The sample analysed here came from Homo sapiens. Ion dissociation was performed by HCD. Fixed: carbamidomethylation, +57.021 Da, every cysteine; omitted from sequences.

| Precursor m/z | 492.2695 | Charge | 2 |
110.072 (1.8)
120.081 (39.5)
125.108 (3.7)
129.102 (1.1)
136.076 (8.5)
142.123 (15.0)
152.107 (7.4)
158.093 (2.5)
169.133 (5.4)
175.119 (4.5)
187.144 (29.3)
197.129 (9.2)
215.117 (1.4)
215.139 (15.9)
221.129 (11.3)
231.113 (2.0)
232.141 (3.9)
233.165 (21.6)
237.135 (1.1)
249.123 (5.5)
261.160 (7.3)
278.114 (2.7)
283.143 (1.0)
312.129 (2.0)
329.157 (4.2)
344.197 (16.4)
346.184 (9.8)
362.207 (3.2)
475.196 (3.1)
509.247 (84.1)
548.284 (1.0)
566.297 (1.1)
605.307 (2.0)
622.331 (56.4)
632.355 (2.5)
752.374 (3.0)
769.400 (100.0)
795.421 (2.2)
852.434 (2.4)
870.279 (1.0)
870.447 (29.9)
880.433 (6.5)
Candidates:
- LTFIYNGR - confident
Monoisotopic mass: 982.5236 Da | Error: +0.8 ppm | Explained intensity: 89% | Bonds covered: 7 of 7 | Source protein: Interferon regulatory factor 9 (IRF9, Q00978) | Residues: 222-229 | Stretches of unproven order: none
Peak assignments:
120.081 immonium F
136.076 immonium Y
158.093 y1-NH3
175.119 y1
187.144 a2
197.129 b2-H2O
215.117 y2-NH3
215.139 b2
221.129 int(TF-CO)
231.113 int(TF-H2O)
232.141 y2
233.165 int(FI-CO)
249.123 int(TF)
261.160 int(FI)
278.114 int(YN)
329.157 y3-NH3
344.197 b3-H2O
346.184 y3
362.207 b3
509.247 y4
605.307 y5-NH3
622.331 y5
752.374 y6-NH3
769.400 y6
852.434 y7-H2O
870.447 y7